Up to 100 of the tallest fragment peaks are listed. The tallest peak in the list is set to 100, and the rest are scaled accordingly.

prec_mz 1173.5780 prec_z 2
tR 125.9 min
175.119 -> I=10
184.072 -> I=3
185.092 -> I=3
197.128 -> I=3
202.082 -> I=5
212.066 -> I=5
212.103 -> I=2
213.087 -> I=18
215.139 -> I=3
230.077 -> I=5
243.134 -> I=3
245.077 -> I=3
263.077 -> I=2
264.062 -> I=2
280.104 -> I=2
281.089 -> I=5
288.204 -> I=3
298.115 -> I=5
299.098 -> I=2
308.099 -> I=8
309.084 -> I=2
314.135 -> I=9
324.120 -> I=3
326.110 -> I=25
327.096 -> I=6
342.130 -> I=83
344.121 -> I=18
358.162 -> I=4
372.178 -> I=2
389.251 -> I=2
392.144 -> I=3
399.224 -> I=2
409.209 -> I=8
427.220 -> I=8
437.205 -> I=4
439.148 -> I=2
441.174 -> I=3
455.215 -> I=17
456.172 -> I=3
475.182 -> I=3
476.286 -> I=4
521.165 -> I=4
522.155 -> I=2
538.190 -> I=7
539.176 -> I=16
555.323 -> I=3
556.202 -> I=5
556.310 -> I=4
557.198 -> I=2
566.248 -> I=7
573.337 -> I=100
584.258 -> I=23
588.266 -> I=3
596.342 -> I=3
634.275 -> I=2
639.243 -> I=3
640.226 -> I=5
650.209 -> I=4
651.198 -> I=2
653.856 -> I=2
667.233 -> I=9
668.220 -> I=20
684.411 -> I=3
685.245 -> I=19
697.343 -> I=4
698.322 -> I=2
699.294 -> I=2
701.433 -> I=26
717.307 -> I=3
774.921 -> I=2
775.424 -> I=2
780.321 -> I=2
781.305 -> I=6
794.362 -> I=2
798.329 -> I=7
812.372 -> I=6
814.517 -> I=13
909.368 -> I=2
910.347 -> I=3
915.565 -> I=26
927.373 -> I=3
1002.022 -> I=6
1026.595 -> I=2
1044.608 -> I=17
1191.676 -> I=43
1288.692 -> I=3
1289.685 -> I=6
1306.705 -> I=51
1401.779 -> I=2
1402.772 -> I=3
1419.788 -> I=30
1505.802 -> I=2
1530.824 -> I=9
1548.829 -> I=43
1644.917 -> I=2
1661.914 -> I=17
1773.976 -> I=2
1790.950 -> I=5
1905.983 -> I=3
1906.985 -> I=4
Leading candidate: NS[Formyl]NPDEIEIDFETLKPSTLR - more likely than not, 75%; alternatively [Formyl]-NSNPDEIEIDFETLKPSTLR - less likely, 10%; alternatively something unlisted - less likely, 15%
Taxon: Homo sapiens
Observed mass: 2345.141 Da
Peak identities (top candidate): 573.337: y5; 342.130: internal PDE; 1306.705: y11; 1191.676: y10; 1548.829: y13; 1419.788: y12; 701.433: y6; 915.565: y8; 326.110: b3-H2O; 584.258: internal PDEIE; 668.220: b6-NH3; 685.245: b6; 344.121: b3; 213.087: internal PD; 455.215: internal PDEI; 1044.608: y9; 1661.914: y14; 539.176: b5-NH3; 814.517: y7; 175.119: y1; 1530.824: y13-H2O; 667.233: b6-H2O; 538.190: b5-H2O; 798.329: b7; 1289.685: y11-NH3; 327.096: b3-NH3; 1002.022: y17(2+); 781.305: b7-NH3; 202.082: a2; 1790.950: y15; 556.202: b5; 230.077: b2; 212.066: b2-H2O; 556.310: y5-NH3; 476.286: y4; 1906.985: y16 iso1; 358.162: internal DEI; 697.343: internal PDEIEI; 215.139: internal TL; 596.342: y10(2+); 456.172: internal NPDE; 1402.772: y12-NH3; 684.411: y6-NH3; 288.204: y2; 1905.983: y16; 1288.692: y11-H2O; 555.323: y5-H2O; 392.144: internal DFE; 245.077: internal DE; 441.174: b4; 197.128: internal TL-H2O; 910.347: b8-NH3; 324.120: internal PDE-H2O; 927.373: b8; 185.092: internal PS; 243.134: internal EI; 212.103: internal NP; 372.178: internal EIE; 775.424: y13(2+) iso1; 1401.779: y12-H2O; 399.224: internal PSTL; 909.368: b8-H2O; 780.321: b7-H2O; 653.856: y11(2+); 389.251: y3; 1026.595: y9-H2O; 774.921: y13(2+)

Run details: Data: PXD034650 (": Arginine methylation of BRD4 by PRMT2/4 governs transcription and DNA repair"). Organism(s): Homo sapiens. Sample details: strain: HEK293T; material: Myc-BRD4 immunoprecipitate gel band; genotype: overexpression of Myc-BRD4. Digest: trypsin. Instrument = Orbitrap Fusion Lumos; fragmentation = HCD.